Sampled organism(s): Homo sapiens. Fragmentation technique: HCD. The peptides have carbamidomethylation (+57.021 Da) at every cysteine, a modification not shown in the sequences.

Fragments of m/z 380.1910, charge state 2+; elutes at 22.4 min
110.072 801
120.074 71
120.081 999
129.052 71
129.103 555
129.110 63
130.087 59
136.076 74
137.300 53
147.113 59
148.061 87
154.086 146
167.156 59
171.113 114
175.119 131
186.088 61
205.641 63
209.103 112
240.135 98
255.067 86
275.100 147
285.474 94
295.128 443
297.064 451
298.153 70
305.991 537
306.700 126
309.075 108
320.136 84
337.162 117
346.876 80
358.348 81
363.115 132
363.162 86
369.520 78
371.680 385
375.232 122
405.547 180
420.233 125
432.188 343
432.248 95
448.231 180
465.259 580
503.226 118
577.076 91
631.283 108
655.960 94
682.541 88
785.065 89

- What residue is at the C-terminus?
  Glutamate, E.

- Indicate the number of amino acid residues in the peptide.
  Residues: 6.

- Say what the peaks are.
  148.06: y(1)+; 295.13: y(2)+; 432.19: y(3)+; 503.23: y(4)+; 631.28: y(5)+; 465.26: b(4)+; 240.14: b(2)-NH3+; 448.23: b(4)-NH3+; 298.15: b(5)-NH3++; 371.68: precursor-NH3++; 209.10: internal AH; 337.16: internal QAH; 110.07: Imm-H; 120.08: Imm-F

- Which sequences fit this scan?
  KQAHFE (confidence 99%)

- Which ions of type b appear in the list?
  b4.

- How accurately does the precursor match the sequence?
  The calculated m/z comes out at 380.1928, for an error of -4.9 ppm.